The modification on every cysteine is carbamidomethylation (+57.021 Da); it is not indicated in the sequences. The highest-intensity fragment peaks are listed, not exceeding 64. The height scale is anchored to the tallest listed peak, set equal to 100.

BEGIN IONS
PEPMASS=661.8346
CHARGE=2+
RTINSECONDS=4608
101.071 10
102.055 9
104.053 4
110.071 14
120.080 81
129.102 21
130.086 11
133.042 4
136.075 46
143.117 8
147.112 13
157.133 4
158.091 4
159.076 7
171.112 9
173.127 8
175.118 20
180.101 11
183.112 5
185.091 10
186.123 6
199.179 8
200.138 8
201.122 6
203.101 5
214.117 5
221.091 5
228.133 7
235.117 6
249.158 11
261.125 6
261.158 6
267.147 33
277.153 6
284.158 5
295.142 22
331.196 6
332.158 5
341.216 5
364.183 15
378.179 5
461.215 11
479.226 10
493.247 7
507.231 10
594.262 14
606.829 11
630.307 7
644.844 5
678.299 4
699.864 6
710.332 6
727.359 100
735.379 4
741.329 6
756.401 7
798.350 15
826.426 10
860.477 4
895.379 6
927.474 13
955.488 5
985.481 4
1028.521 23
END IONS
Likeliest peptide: FFTTVPHNFGR
P(correct): 99%
PTMs: none | Chemical formula: C63H87N17O15 | Monoisotopic mass: 1321.6568 Da | Intensity explained: 53% | Backbone bonds with an ion: 7 of 10 | From protein: Poly [ADP-ribose] polymerase (PARP3, A0A671UE98) | Taxon: Sparus aurata
Peaks accounted for: 175.118: y1 +R, 493.247: y4 +NFG, 630.307: y5 +H, 727.359: y6 +P, 364.183: y6++, 826.426: y7 +V, 927.474: y8 +T, 1028.521: y9 +T, 295.142: b2 +FF, 158.091: y1-NH3, 710.332: y6-NH3, 378.179: b3-H2O, 479.226: b4-H2O, 267.147: a2, 173.127: TV-CO internal, 183.112: TV-H2O internal, 185.091: TT-H2O internal, 201.122: TV internal, 203.101: TT internal, 235.117: PH internal, 110.071: imm(H), 120.080: imm(F)

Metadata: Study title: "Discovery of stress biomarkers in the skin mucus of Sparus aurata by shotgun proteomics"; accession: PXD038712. The sample analysed here came from Sparus aurata. Proteins were subjected to digestion with trypsin. The measurements were made on Q Exactive.